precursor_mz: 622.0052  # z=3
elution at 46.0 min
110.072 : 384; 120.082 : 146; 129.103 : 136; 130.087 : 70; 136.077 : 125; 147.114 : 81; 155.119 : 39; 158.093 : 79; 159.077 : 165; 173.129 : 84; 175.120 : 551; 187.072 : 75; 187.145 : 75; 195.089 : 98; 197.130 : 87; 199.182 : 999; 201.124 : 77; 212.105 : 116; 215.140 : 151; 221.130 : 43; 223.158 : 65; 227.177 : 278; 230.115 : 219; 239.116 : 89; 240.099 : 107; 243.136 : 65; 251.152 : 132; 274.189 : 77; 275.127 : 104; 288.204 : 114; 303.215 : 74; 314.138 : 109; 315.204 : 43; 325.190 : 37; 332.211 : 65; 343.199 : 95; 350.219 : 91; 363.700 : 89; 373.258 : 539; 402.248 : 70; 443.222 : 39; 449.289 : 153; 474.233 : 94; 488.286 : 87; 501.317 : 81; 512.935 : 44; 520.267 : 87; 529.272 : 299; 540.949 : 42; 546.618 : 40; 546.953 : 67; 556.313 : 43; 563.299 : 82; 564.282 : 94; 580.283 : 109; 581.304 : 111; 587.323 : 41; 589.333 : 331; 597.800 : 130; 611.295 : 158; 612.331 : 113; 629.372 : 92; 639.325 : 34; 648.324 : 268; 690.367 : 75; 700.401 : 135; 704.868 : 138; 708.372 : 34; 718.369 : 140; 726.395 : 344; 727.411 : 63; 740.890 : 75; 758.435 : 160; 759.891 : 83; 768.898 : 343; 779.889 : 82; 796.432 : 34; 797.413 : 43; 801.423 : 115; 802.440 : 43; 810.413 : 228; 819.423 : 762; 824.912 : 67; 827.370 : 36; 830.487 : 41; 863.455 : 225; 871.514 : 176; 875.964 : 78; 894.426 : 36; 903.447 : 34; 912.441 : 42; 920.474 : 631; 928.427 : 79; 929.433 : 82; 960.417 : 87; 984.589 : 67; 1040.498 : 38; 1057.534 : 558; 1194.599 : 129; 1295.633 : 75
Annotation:
* 175.120 = y1
* 274.189 = y2
* 373.258 = y3
* 488.286 = y4
* 589.333 = y5
* 726.395 = y6
* 363.700 = y6^2+
* 863.455 = y7
* 920.474 = y8
* 1057.534 = y9
* 529.272 = y9^2+
* 1194.599 = y10
* 597.800 = y10^2+
* 1295.633 = y11
* 648.324 = y11^2+
* 704.868 = y12^2+
* 768.898 = y14^2+
* 512.935 = y14^3+
* 819.423 = y15^2+
* 546.618 = y15^3+
* 875.964 = y16^2+
* 227.177 = b2
* 158.093 = y1-NH3
* 903.447 = y8-NH3
* 520.267 = y9-H2O^2+
* 639.325 = y11-H2O^2+
* 759.891 = y14-H2O^2+
* 810.413 = y15-H2O^2+
* 199.182 = a2
* 159.077 = int(TG)
* 187.145 = int(LT-CO)
* 195.089 = int(HG)
* 197.130 = int(LT-H2O)
* 212.105 = int(TGA-H2O)
* 215.140 = int(LT)
* 230.115 = int(TGA)
* 239.116 = int(TH)
* 275.127 = int(HH)
* 343.199 = int(LTGA)
* 110.072 = H immonium
* 546.953 = y15^3+ isotope
Hits:
  LLTGAITHHGHHTDVVR (0.99)
Mass error: +4.0 ppm; Intensity explained: 66%; Bonds covered: 15 of 16; Taxon: Homo sapiens; Measured neutral mass: 1862.994 Da; Residues the ladder does not order: G4-A5

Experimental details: The sample is from Homo sapiens. Ion dissociation was performed by HCD.